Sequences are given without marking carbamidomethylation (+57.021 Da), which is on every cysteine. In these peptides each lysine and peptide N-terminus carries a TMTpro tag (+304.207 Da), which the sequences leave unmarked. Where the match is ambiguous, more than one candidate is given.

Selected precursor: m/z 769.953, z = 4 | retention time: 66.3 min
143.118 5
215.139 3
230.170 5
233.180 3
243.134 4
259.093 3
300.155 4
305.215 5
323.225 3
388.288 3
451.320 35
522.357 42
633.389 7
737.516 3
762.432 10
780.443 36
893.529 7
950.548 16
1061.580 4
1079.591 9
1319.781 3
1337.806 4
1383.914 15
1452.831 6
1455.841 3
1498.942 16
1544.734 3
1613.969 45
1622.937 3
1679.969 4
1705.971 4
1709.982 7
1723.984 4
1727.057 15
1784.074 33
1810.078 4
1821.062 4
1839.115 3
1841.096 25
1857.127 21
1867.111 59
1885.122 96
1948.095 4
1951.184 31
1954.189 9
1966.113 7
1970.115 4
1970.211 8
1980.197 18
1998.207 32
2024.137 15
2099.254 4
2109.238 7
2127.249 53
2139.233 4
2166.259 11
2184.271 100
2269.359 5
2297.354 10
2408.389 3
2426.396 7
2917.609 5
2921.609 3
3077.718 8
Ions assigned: 451.32 [y1 +K], 522.36 [y2 +A], 780.44 [y4 +EE], 893.53 [y5 +L], 950.55 [y6 +G], 1079.59 [y7 +E], 737.52 [b1 +K], 1383.91 [b4 +KVD], 1498.94 [b5 +D], 1613.97 [b6 +D], 1727.06 [b7 +L], 1784.07 [b8 +G], 1885.12 [b9 +T], 1998.21 [b10 +I], 2127.25 [b11 +E], 2184.27 [b12 +G], 2297.35 [b13 +L], 2426.40 [b14 +E], 633.39 [y3-H2O], 762.43 [y4-H2O], 1061.58 [y7-H2O], 1867.11 [b9-H2O], 1980.20 [b10-H2O], 2109.24 [b11-H2O], 2166.26 [b12-H2O], 2408.39 [b14-H2O], 1857.13 [a9], 1970.21 [a10], 2099.25 [a11], 2269.36 [a13], 215.14 [internal TI], 243.13 [internal IE], 259.09 [internal EE], 300.16 [internal IEG], 305.22 [cleaved tag]
Interpretation: KKVDDDLGTIEGLEEAK (confidence 99%)
PTMs: only the fixed ones | Molecular formula: C111[13C]28H234N24[15N]8O43 | Explained intensity: 80% | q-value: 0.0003 | From protein: Myosin-10 (Myh10, Q9JLT0) | Protein positions: 1378-1394 | Taxon: Rattus norvegicus | Observed mass: 3075.783 Da | Stretches of unproven order: K2-D4

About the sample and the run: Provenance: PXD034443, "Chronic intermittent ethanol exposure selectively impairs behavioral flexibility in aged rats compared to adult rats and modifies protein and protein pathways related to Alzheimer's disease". The sample analysed here came from Rattus norvegicus. Recorded for this sample: material: hippocampus; time: aged (70 weeks old at start); tmt mix: ethanol gavage and water gavage rats; fraction: 2. Proteolytic enzyme: trypsin. The mass spectrometer used for acquisition was Q Exactive HF.